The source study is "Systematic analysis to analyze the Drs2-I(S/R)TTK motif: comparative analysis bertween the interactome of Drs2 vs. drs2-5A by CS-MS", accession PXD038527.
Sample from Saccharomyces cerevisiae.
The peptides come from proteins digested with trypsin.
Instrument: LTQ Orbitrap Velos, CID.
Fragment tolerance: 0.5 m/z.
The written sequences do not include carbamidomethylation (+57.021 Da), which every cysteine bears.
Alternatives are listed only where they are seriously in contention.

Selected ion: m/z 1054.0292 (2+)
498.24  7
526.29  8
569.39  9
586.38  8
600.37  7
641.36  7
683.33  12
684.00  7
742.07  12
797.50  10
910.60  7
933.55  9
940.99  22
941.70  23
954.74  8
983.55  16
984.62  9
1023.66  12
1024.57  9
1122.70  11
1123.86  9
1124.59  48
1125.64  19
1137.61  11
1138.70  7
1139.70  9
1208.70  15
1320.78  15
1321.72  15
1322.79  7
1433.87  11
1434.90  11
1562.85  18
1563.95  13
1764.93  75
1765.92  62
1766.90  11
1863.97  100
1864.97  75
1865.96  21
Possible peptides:
1) (pyro)-QEQEEDLLRPVLESDVPK [0.99]
Modified residues: cyclisation to pyroglutamate on the N-terminus
Molecular formula: C91H147N23O34
Calculated mass: 2106.0481 Da
Bond coverage: 9 of 17
Protein: Ubiquitin carboxyl-terminal hydrolase 15 (UBP15, P50101)
Protein positions: 536-553
Protein's organism: Saccharomyces cerevisiae
Measured neutral mass: 2106.044 Da
Peak assignments: y9 = 983.55 | y10 = 1139.70 | y12++ = 683.33 | b4 = 498.24 | b9 = 1124.59 | b11 = 1320.78 | b12 = 1433.87 | b13 = 1562.85 | b15 = 1764.93 | b16 = 1863.97 | y10-NH3 = 1122.70 | y9 13C = 984.62 | y10-NH3 13C = 1123.86 | b9 13C = 1125.64 | b11 13C = 1321.72 | b12 13C = 1434.90 | b13 13C = 1563.95 | b15 13C = 1765.92 | b16 13C = 1864.97